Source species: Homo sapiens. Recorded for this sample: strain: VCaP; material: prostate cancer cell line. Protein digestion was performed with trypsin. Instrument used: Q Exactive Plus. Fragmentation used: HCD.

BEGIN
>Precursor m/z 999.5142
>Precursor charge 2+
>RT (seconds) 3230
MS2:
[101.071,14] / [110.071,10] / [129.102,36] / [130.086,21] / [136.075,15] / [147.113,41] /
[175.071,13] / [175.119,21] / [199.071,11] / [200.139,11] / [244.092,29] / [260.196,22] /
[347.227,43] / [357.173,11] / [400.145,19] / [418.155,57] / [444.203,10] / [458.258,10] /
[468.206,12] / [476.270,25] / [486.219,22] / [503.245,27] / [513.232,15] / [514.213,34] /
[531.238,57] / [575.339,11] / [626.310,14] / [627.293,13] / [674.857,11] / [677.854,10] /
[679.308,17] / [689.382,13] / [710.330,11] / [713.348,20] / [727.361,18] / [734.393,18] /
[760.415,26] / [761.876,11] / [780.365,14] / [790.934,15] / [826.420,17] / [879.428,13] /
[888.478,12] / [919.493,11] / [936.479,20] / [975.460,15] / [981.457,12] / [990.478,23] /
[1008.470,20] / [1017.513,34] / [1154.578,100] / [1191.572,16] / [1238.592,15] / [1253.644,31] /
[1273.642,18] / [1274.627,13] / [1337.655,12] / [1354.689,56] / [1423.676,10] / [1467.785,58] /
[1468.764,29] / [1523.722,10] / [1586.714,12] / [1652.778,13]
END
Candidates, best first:
1. SSENILTVHEQANVESLK (very strong)
PTMs: none; Formula: C84H140N24O32; Error: +3.7 ppm; Species: Homo sapiens; Neutral mass: 1997.014 Da
Interpreted peaks: 147.113 y1 +K; 260.196 y2 +L; 347.227 y3 +S; 476.270 y4 +E; 575.339 y5 +V; 689.382 y6 +N; 760.415 y7 +A; 888.478 y8 +Q; 1017.513 y9 +E; 1154.578 y10 +H; 1253.644 y11 +V; 1354.689 y12 +T; 677.854 y12(2+); 1467.785 y13 +L; 734.393 y13(2+); 790.934 y14(2+) +I; 175.071 b2 +SS; 418.155 b4 +EN; 531.238 b5 +I; 1238.592 b11; 1423.676 b13 +AN; 761.876 b14(2+) +V; 129.102 y1-18; 130.086 y1-17; 458.258 y4-18; 1337.655 y12-17; 400.145 b4-18; 513.232 b5-18; 514.213 b5-17; 626.310 b6-18; 627.293 b6-17; 727.361 b7-18; 826.420 b8-18; 503.245 a5; 244.092 internal EN; 101.071 immonium Q; 110.071 immonium H